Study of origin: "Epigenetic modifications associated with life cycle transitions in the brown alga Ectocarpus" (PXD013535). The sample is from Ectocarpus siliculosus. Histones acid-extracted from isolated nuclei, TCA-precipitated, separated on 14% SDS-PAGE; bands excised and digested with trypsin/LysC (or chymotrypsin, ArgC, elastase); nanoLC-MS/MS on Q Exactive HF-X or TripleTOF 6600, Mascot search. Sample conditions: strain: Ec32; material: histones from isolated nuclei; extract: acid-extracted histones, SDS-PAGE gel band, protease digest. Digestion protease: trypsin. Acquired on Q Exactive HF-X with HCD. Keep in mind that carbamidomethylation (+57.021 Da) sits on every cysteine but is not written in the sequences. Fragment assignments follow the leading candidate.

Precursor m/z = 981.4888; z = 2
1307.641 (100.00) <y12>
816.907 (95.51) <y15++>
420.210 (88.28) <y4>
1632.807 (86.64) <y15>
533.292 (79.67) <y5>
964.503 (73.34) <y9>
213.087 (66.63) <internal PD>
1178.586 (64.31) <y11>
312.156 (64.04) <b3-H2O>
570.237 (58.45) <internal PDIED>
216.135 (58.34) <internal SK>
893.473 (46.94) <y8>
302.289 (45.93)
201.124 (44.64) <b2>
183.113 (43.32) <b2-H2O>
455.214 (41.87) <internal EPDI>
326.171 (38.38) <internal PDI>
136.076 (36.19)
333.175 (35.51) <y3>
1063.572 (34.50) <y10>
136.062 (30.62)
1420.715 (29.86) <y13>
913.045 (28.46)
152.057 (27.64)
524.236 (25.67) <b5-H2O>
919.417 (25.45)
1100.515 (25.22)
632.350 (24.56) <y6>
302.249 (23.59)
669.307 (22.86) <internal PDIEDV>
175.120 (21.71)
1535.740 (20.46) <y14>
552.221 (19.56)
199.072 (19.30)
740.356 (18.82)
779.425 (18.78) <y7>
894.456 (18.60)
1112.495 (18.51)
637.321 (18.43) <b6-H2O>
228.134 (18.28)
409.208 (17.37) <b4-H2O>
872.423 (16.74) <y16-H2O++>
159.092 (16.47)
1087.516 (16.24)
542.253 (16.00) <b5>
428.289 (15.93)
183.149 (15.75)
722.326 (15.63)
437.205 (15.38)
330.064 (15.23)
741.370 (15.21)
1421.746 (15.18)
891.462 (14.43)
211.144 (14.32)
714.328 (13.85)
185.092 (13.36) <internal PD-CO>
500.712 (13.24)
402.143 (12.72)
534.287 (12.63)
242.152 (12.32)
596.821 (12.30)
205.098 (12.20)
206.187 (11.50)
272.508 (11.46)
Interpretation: LSEPDIEDVANFVLSKAD (high, 99%)
Modified residues: none; Formula: C86H136N20O32; Theoretical neutral mass: 1960.9630 Da; Bonds covered: 14 of 17; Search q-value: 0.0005; Order taken from the database: L1-S2, K16-D18